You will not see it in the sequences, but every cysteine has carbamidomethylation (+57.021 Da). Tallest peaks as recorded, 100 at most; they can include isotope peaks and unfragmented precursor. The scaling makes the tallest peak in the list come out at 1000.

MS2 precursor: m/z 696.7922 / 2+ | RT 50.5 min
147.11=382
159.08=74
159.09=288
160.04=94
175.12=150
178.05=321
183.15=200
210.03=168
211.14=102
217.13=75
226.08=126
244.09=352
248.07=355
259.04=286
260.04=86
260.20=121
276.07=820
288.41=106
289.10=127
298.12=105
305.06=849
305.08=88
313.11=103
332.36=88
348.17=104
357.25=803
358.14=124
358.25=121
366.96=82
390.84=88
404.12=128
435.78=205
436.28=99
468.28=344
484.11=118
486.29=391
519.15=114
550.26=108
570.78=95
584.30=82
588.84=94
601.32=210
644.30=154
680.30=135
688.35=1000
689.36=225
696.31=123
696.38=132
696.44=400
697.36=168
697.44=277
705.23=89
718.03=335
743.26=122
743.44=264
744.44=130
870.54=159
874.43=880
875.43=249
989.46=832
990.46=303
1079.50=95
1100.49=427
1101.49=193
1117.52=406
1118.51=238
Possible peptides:
1. DCQDWSDEPIK [0.99]
Modified residues: only the fixed ones; Chemical formula: C58H85N15O23S; Matched intensity: 61%; Cleavages seen: 9 of 10; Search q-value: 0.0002; From protein: Low-density lipoprotein receptor (Ldlr, P35951); Taxon: Mus musculus
Assignments: 147.11 [y1], 260.20 [y2], 357.25 [y3], 486.29 [y4], 601.32 [y5], 688.35 [y6], 874.43 [y7], 989.46 [y8], 1117.52 [y9], 276.07 [b2], 404.12 [b3], 519.15 [b4], 705.23 [b5], 468.28 [y4-H2O], 584.30 [y5-NH3], 1100.49 [y9-NH3], 550.26 [y9-H2O²⁺], 248.07 [a2], 183.15 [int(PI-CO)], 211.14 [int(PI)], 244.09 [int(QD)], 289.10 [int(CQ)], 159.09 [Imm-W], 358.25 [y3 13C], 689.36 [y6 13C], 875.43 [y7 13C], 990.46 [y8 13C], 1101.49 [y9-NH3 13C], 1118.51 [y9 13C]

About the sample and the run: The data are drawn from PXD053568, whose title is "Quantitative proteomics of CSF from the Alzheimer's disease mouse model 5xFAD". Taxon: Mus musculus. Sample details: material: cerebrospinal fluid. The digesting enzyme was trypsin. Note that the data were acquired on Q Exactive HF with HCD fragmentation.